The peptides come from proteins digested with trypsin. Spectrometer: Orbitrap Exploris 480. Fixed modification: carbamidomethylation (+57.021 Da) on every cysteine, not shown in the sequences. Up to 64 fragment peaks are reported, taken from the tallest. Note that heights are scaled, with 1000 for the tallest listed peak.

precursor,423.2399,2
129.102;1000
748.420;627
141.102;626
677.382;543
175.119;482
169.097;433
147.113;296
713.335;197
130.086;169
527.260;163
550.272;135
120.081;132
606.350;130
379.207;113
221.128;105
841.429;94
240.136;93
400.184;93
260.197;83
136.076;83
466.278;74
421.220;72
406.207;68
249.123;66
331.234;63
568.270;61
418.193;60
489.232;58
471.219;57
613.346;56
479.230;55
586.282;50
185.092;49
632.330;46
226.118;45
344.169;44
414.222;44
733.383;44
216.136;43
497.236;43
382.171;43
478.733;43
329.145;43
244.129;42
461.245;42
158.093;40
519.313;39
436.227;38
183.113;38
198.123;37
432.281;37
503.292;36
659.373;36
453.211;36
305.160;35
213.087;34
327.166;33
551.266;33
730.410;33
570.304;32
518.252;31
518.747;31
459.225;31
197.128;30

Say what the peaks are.
129.10 (y1-H2O); 130.09 (y1-NH3); 141.10 (a2); 147.11 (y1); 169.10 (b2); 240.14 (b3); 260.20 (y2); 327.17 (b4); 331.23 (y3); 432.28 (y4); 497.24 (b6-H2O); 519.31 (y5); 568.27 (b7-H2O); 586.28 (b7); 606.35 (y6); 659.37 (y7-H2O); 677.38 (y7); 730.41 (y8-H2O); 748.42 (y8)

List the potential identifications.
* PAASSTAIK (prob. 99%)

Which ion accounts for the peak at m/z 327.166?
That's b4 at m/z 327.166, in other words the first 4 residues (PAAS), charge 1+.

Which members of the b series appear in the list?
b2, b3, b4 and b7.

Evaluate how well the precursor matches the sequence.
theoretical_mz=423.2400; error=-0.2 ppm.

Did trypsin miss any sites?
Missed cleavages: none.